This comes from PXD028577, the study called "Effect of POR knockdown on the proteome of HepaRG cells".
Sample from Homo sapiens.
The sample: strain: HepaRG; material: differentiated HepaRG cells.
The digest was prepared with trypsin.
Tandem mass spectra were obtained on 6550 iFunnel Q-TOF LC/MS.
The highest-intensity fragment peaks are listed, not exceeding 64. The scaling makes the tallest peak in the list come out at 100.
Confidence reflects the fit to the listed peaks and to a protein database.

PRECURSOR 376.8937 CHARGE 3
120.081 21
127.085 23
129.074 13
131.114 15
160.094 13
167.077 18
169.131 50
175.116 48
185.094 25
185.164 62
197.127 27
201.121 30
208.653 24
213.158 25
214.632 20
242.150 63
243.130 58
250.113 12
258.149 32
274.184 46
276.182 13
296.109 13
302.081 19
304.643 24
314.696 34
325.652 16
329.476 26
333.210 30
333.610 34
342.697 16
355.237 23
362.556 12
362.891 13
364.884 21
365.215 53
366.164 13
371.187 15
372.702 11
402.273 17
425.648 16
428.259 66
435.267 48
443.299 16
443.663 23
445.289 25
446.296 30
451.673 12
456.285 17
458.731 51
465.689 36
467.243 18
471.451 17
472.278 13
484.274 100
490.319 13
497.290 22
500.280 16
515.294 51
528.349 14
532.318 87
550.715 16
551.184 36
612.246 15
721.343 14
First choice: LQLELSK[Carbamyl]VR, probability 0.90
Elemental formula: C49H89N15O15
Calculated monoisotopic mass: 1127.6663 Da
Mass error: -6.2 ppm
Matched intensity: 37%
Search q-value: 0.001
Protein match: Prelamin-A/C (LMNA, P02545)
Position in protein: 102-110
Precursor neutral mass: 1127.659 Da
Order not fixed by the main ion series: L1-Q2
Fragment assignments: 175.116 is y1 | 274.184 is y2 | 445.289 is y3 | 532.318 is y4 | 242.150 is b2 | 355.237 is b3 | 484.274 is b4 | 428.259 is y3-NH3 | 214.632 is y3-NH3++ | 515.294 is y4-NH3 | 258.149 is y4-NH3++ | 314.696 is y5-NH3++ | 435.267 is y7-H2O++ | 467.243 is b4-NH3